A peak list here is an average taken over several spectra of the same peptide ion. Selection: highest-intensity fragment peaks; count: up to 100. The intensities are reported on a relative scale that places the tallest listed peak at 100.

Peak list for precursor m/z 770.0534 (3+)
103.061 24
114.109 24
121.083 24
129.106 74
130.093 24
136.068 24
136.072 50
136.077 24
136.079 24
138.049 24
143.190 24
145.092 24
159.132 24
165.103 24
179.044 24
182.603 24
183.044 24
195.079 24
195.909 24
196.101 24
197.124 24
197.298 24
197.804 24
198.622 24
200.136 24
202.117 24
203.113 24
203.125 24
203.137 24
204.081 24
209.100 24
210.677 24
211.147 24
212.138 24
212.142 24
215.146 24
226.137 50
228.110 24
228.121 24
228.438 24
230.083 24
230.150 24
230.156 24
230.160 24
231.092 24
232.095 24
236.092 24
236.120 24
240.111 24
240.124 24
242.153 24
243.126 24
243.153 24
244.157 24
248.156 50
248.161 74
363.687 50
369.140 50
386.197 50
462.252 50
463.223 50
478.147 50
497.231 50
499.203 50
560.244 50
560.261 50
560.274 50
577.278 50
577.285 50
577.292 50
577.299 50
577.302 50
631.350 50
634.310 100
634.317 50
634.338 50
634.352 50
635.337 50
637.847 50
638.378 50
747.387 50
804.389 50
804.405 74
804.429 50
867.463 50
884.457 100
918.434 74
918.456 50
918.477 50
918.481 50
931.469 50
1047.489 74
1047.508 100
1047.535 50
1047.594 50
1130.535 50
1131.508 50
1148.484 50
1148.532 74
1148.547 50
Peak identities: 248.161 y2 +TK; 462.252 y4 +VD; 577.285 y5 +D; 634.310 y6 +G; 747.387 y7 +I; 804.405 y8 +G; 918.456 y9 +N; 1047.489 y10 +E; 1148.547 y11 +T; 243.153 b2 +NK; 463.223 b4 +YG; 577.278 b5 +N; 386.197 b7++ +PP; 884.457 b8 +I; 1047.535 b9 +Y; 631.350 b11++ +IT; 129.106 y1-H2O; 230.150 y2-H2O; 560.261 y5-NH3; 1130.535 y11-H2O; 1131.508 y11-NH3; 560.244 b5-NH3; 867.463 b8-NH3; 215.146 a2; 136.077 Imm-Y
First choice: NKYGNPPIYITENGIGDVDTK
Match probability: 99%
PTMs: none | Bonds covered: 15 of 20 | Stretches of unproven order: N1-K2, Y3-G4, V18-D19, T20-K21

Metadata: Organism: Zea mays. Acquired with CID fragmentation.